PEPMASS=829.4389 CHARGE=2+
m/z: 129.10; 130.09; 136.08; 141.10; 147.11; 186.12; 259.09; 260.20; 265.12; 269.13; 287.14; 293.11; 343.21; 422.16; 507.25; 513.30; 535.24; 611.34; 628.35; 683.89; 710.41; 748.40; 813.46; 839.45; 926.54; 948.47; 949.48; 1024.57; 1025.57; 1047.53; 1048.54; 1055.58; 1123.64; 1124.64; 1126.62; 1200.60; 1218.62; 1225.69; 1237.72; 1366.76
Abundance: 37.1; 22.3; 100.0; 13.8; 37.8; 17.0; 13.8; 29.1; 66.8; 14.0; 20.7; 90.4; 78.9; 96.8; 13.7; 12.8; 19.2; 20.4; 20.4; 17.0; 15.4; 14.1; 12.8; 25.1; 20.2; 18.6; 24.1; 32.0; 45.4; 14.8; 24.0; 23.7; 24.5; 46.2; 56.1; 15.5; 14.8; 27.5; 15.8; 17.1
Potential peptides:
1. YEEIVK[Carbamidomethyl]EVSTYIK | 90%
Elemental formula: C76H120N16O25
Theoretical neutral mass: 1656.8611 Da
Backbone bonds with an ion: 9 of 12
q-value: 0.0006
Protein's organism: Mus musculus
Order not fixed by the main ion series: Y1-E2, S9-Y11
Peak identities: immonium Y 136.08, b3+ 422.16, b2+ 293.11, a2+ 265.12, y1+ 147.11, y1-H2O+ 129.10, y8+ 1024.57, y2+ 260.20, y7+ 839.45, y9+ 1123.64, y1-NH3+ 130.09, y5+ 611.34, b4+ 535.24, b7+ 948.47, y6+ 710.41, b8+ 1047.53, internal EE 259.09, a4+ 507.25

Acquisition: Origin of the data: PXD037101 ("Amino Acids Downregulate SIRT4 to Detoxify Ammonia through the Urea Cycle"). Source species: Mus musculus. Conditions of this sample: material: liver; extract: carbamyl-lysine peptide immunoenrichment. Protein digestion was performed with trypsin. Instrument and fragmentation method: Orbitrap Fusion Lumos, HCD.